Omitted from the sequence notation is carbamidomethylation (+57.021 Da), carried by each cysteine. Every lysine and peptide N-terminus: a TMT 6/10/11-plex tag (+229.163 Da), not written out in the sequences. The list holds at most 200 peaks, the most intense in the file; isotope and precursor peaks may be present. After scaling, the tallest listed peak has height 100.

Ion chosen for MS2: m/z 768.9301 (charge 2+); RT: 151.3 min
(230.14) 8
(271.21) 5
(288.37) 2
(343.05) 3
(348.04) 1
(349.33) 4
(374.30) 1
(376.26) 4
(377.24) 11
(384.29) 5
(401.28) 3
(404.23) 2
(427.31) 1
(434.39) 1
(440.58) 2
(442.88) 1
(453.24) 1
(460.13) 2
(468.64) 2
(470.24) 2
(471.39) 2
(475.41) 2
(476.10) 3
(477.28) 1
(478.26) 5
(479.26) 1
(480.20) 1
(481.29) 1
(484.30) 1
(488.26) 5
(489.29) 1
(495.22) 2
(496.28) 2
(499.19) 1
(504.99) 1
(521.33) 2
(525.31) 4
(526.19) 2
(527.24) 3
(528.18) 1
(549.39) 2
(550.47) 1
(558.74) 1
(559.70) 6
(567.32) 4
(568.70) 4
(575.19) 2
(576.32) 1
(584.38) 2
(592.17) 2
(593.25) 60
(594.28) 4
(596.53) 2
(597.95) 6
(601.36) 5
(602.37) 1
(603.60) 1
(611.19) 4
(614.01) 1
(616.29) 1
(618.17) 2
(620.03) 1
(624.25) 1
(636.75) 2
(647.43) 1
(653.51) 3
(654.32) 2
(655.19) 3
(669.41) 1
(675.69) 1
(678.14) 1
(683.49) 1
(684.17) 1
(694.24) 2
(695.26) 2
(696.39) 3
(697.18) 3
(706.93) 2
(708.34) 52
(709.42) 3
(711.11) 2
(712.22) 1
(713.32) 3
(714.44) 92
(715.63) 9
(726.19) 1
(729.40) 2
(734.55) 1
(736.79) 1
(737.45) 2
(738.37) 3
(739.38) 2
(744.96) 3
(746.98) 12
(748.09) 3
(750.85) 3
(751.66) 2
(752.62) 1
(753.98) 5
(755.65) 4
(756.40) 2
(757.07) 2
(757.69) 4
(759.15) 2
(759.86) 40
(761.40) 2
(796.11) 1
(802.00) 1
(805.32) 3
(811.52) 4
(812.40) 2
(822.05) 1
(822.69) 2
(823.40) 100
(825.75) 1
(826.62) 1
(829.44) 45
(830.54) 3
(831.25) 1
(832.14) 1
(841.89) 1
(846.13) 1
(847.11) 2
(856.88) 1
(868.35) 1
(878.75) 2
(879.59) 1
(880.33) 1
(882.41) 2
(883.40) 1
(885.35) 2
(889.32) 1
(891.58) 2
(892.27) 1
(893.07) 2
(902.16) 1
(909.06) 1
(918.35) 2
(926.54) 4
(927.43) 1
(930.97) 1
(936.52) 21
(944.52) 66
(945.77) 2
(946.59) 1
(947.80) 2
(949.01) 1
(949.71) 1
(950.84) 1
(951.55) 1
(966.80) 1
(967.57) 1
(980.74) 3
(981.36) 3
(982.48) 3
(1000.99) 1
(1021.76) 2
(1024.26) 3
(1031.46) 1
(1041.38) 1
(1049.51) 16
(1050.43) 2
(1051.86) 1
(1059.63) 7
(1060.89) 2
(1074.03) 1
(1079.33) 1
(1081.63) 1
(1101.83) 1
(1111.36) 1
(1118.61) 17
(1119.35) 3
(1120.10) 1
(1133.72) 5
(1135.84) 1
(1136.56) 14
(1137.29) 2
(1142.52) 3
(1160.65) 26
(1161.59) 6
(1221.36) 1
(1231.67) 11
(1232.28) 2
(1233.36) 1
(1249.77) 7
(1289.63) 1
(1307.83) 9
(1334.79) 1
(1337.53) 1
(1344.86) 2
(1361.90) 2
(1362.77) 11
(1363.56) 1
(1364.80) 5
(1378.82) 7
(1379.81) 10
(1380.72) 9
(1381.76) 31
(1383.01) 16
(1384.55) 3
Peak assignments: 401.28: y(3), 488.26: y(4), 601.36: y(5), 714.44: y(6), 829.44: y(7), 944.52: y(8), 1059.63: y(9), 1160.65: y(10), 377.24: b(1), 478.26: b(2), 593.25: b(3), 708.34: b(4), 823.40: b(5), 936.52: b(6), 1049.51: b(7), 1136.56: b(8), 1249.77: b(9), 1362.77: b(10), 271.21: y(2)-NH3, 384.29: y(3)-NH3, 696.39: y(6)-H2O, 811.52: y(7)-H2O, 926.54: y(8)-H2O, 1142.52: y(10)-H2O, 805.32: b(5)-H2O, 1118.61: b(8)-H2O, 1231.67: b(9)-H2O, 759.86: prec-H2O(2+), 479.26: b(2) M+1, 489.29: y(4) M+1, 594.28: b(3) M+1, 602.37: y(5) M+1, 709.42: b(4) M+1, 715.63: y(6) M+1, 830.54: y(7) M+1, 927.43: y(8)-H2O M+1, 1050.43: b(7) M+1, 1161.59: y(10) M+1
Sequence: FTDDDLLSILR
ID confidence: 99%
Formula: C66[13C]4H114N15[15N]O22; Calculated monoisotopic mass: 1535.8398 Da; Precursor error: +3.8 ppm; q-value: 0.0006; Species: Paratrimastix pyriformis; Neutral mass: 1535.846 Da; Order not fixed by the main ion series: none

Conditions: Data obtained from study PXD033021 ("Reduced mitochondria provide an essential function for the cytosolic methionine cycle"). The biological source of the sample is Paratrimastix pyriformis. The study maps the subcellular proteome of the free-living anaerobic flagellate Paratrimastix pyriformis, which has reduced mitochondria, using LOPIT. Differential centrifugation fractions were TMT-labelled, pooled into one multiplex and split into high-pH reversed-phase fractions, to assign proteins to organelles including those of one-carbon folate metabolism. Experimental condition: material: cells; tmt channels: differential centrifugation subcellular fractions (LOPIT). Protein digestion was performed with trypsin. Fragmentation was carried out by CID, with Orbitrap Fusion as the instrument. Fragment m/z values are accurate only to about 0.5.